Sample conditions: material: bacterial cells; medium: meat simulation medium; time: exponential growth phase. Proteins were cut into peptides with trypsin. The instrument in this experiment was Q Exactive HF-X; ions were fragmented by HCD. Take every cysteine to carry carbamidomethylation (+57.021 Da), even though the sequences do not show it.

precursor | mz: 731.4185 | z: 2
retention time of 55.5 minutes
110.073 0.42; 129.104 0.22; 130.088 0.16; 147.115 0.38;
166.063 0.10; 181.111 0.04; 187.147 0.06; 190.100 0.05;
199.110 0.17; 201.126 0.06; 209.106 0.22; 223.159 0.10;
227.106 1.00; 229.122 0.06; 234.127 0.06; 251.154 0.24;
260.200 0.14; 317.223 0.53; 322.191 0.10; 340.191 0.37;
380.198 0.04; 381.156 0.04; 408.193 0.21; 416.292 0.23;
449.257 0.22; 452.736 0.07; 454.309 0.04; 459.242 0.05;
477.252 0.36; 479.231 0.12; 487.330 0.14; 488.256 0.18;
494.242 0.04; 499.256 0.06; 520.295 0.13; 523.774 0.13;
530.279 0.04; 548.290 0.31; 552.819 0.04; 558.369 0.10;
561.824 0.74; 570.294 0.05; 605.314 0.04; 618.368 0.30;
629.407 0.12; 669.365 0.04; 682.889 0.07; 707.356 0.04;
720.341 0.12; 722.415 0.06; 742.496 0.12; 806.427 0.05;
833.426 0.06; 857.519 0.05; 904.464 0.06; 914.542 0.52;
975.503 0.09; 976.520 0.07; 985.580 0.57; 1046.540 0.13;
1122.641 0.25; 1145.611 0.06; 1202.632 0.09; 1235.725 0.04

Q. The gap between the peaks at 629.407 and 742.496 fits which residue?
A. The match is leucine or isoleucine (L/I): gap 113.089, residue mass 113.084.

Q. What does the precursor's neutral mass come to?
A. Neutral mass: 1460.822 Da; formula: (m/z − 1.00728) × 2.

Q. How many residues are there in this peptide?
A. Its length is 15 residues.

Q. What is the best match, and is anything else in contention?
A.
* PEIHAGDIAAAVGLK, 99%

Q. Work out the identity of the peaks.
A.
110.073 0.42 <H immonium>; 129.104 0.22 <y1-H2O>; 130.088 0.16 <y1-NH3>; 147.115 0.38 <y1>;
166.063 0.10 <unknown>; 181.111 0.04 <int(HA-CO)>; 187.147 0.06 <unknown>; 190.100 0.05 <unknown>;
199.110 0.17 <a2>; 201.126 0.06 <int(DI-CO)>; 209.106 0.22 <int(HA)>; 223.159 0.10 <int(IH-CO)>;
227.106 1.00 <b2>; 229.122 0.06 <int(DI)>; 234.127 0.06 <unknown>; 251.154 0.24 <int(IH)>;
260.200 0.14 <y2>; 317.223 0.53 <y3>; 322.191 0.10 <int(IHA)>; 340.191 0.37 <b3>;
380.198 0.04 <int(EIH)>; 381.156 0.04 <int(HAGD)>; 408.193 0.21 <unknown>; 416.292 0.23 <y4>;
449.257 0.22 <y10-NH3(2+)>; 452.736 0.07 <b9(2+)>; 454.309 0.04 <unknown>; 459.242 0.05 <b4-H2O>;
477.252 0.36 <b4>; 479.231 0.12 <unknown>; 487.330 0.14 <y5>; 488.256 0.18 <b10(2+)>;
494.242 0.04 <unknown>; 499.256 0.06 <unknown>; 520.295 0.13 <a5>; 523.774 0.13 <b11(2+)>;
530.279 0.04 <b5-H2O>; 548.290 0.31 <b5>; 552.819 0.04 <y12-H2O(2+)>; 558.369 0.10 <y6>;
561.824 0.74 <y12(2+)>; 570.294 0.05 <unknown>; 605.314 0.04 <b6>; 618.368 0.30 <y13(2+)>;
629.407 0.12 <y7>; 669.365 0.04 <unknown>; 682.889 0.07 <y14(2+)>; 707.356 0.04 <unknown>;
720.341 0.12 <b7>; 722.415 0.06 <p-H2O(2+)>; 742.496 0.12 <y8>; 806.427 0.05 <unknown>;
833.426 0.06 <b8>; 857.519 0.05 <y9>; 904.464 0.06 <b9>; 914.542 0.52 <y10>;
975.503 0.09 <b10>; 976.520 0.07 <unknown>; 985.580 0.57 <y11>; 1046.540 0.13 <b11>;
1122.641 0.25 <y12>; 1145.611 0.06 <b12>; 1202.632 0.09 <b13>; 1235.725 0.04 <y13>

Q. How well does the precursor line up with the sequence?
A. The calculated value is m/z 731.4066, and the resulting error is +16.2 ppm.